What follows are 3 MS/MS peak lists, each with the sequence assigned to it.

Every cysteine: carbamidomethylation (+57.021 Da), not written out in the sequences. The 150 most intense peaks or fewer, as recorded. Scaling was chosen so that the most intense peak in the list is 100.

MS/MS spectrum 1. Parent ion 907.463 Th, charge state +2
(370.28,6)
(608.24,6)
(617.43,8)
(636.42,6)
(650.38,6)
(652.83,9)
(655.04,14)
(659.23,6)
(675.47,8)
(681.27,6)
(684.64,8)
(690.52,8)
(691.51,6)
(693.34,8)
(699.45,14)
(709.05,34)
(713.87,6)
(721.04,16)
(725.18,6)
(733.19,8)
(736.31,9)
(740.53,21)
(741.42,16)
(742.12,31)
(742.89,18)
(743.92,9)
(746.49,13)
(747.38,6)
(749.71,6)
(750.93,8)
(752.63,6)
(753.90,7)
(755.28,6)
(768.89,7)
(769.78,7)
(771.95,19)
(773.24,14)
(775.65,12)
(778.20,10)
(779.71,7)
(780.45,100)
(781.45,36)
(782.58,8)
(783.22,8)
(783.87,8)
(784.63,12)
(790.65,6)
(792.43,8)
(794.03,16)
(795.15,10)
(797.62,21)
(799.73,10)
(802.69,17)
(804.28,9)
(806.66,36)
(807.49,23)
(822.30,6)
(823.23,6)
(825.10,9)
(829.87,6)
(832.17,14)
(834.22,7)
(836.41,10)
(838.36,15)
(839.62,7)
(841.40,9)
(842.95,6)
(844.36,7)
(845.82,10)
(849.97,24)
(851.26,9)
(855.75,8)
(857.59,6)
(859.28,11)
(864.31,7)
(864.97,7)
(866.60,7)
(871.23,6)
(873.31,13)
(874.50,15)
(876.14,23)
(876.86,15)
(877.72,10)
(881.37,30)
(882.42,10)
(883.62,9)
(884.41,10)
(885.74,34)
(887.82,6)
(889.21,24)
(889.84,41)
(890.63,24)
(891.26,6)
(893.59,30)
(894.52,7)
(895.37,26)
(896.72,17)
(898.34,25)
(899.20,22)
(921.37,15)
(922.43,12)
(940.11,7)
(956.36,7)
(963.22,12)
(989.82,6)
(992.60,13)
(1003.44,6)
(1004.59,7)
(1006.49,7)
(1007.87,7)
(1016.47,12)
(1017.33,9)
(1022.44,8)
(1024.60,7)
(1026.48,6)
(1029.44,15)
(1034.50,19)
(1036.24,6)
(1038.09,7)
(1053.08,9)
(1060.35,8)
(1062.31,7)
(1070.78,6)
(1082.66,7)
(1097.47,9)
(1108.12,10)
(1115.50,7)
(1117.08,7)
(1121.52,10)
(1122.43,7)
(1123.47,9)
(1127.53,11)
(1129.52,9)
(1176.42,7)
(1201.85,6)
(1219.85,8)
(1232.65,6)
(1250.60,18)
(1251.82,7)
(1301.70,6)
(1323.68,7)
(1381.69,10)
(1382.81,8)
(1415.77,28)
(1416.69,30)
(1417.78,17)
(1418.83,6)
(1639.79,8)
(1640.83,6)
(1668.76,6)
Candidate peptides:
#1 DIGFMEEVIPNHVSVK [0.99]
Neutral mass: 1812.911 Da
Order taken from the database: I2-F4, P10-K16
Peak annotations: 693.34 (b6); 780.45 (y7); 781.45 (y7 13C); 804.28 (b7-H2O); 822.30 (b7); 849.97 (y15^2); 893.59 (y8); 894.52 (y8 13C); 898.34 (p-H2O^2); 921.37 (b8); 992.60 (y9); 1016.47 (b9-H2O); 1017.33 (b9-H2O 13C); 1034.50 (b9); 1121.52 (y10); 1122.43 (y10 13C); 1232.65 (y11-H2O); 1250.60 (y11); 1381.69 (y12)

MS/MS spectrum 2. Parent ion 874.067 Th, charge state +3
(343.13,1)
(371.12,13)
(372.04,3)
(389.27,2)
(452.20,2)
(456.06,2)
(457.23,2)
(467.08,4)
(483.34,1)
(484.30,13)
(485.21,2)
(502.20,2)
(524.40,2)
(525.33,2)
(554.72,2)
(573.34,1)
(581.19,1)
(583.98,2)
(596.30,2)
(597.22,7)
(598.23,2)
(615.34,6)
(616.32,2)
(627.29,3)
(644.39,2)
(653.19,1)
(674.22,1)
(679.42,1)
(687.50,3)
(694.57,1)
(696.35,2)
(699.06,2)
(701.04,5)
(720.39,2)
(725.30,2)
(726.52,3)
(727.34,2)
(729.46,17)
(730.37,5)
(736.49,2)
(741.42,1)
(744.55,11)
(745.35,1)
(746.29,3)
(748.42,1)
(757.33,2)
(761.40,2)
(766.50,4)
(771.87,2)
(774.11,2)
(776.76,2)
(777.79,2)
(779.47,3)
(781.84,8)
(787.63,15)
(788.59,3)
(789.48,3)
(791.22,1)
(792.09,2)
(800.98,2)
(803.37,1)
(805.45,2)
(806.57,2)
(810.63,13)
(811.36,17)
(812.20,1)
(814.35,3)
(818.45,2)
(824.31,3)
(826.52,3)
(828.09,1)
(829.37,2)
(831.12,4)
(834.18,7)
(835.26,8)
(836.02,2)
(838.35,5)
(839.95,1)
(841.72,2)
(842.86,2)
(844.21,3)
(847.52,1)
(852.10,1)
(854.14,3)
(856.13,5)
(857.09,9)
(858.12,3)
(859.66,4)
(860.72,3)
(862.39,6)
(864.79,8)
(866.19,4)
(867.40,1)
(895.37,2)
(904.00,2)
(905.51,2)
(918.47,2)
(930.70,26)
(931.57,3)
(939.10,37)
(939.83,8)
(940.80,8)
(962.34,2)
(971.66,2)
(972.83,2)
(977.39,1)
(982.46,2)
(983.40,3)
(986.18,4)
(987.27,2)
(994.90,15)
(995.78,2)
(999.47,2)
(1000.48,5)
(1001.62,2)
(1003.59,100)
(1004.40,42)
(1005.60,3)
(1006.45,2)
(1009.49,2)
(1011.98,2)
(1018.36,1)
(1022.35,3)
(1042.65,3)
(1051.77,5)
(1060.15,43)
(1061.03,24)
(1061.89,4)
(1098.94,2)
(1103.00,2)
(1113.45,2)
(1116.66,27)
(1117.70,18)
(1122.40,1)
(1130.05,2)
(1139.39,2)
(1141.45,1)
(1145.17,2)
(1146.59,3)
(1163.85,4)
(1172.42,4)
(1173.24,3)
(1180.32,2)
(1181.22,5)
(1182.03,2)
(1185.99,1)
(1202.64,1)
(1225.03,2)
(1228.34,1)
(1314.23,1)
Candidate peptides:
#1 EMQLLEQQYGFM(+15.99)TSEHQYVSR [0.99]
Neutral mass: 2619.179 Da
Order taken from the database: E1-M2, G10-F11, M12-E15, H16-Q17, Y18-R21
Peak annotations: 371.12 (b3-H2O); 389.27 (b3); 484.30 (b4-H2O); 485.21 (b4-H2O 13C); 502.20 (b4); 524.40 (y4); 615.34 (b5); 616.32 (b5 13C); 627.29 (y10^2); 729.46 (y12^2); 744.55 (b6); 745.35 (b6 13C); 787.63 (y19^3); 789.48 (y6); 810.63 (y13^2); 939.10 (y15^2); 994.90 (y16-NH3^2 or y16-H2O^2); 1000.48 (b8); 1001.62 (b8 13C); 1003.59 (y16^2); 1060.15 (y17^2); 1116.66 (y18^2)

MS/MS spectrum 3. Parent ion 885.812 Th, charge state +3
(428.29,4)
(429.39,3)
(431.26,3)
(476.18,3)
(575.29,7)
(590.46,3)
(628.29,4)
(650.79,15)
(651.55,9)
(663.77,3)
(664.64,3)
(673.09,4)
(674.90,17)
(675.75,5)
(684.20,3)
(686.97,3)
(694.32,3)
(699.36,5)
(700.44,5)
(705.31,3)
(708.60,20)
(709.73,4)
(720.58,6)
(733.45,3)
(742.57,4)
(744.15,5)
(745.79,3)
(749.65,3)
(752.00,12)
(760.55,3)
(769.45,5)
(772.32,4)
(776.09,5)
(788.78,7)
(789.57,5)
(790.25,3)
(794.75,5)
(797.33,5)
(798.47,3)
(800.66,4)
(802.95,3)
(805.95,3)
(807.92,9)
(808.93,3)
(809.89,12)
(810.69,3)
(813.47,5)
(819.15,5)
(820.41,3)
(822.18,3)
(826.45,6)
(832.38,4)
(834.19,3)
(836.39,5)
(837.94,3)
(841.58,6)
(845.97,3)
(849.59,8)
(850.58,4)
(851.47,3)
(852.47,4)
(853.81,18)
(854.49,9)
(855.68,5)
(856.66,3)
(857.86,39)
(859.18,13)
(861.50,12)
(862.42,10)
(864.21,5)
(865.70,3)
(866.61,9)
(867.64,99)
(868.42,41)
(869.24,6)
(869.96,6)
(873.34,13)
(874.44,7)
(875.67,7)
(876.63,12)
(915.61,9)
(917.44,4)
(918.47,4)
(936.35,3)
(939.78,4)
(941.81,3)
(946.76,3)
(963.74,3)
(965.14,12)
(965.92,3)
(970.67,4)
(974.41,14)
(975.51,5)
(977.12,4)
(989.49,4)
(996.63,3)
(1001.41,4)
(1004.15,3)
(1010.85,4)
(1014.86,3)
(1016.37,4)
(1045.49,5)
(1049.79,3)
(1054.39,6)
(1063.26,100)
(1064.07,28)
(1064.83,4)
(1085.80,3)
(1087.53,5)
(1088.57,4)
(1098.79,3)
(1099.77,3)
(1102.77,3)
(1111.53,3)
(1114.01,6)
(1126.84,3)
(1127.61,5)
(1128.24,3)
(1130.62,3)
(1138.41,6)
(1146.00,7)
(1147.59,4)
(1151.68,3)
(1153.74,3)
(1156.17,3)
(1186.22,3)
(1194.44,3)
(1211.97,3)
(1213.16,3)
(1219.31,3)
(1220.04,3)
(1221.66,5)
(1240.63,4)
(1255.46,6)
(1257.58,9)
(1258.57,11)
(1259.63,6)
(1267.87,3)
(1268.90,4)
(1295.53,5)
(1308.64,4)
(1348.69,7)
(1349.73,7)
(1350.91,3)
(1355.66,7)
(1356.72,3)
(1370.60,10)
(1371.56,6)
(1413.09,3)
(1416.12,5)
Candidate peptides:
#1 SGEEKPVVISVDDGIRPGTTLASLSK [0.90]
Neutral mass: 2654.414 Da
Order taken from the database: S1-E4, S10-D12, G14-I15, P17-G18, T19-K26
Peak annotations: 628.29 (b6); 650.79 (y13^2); 708.60 (y14^2); 752.00 (y22^3); 820.41 (y8); 826.45 (b8); 859.18 (y17^2); 915.61 (y18^2); 965.14 (y19^2); 974.41 (y10); 975.51 (y10 13C); 1063.26 (y21^2); 1130.62 (y11); 1240.63 (b12); 1355.66 (b13); 1356.72 (b13 13C)

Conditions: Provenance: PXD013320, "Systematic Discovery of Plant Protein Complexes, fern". Organism: Ceratopteris richardii. Enzyme used for proteolysis: trypsin. Instrument of acquisition: Orbitrap Fusion. Fragment masses are of low resolution, good to about 0.5 m/z.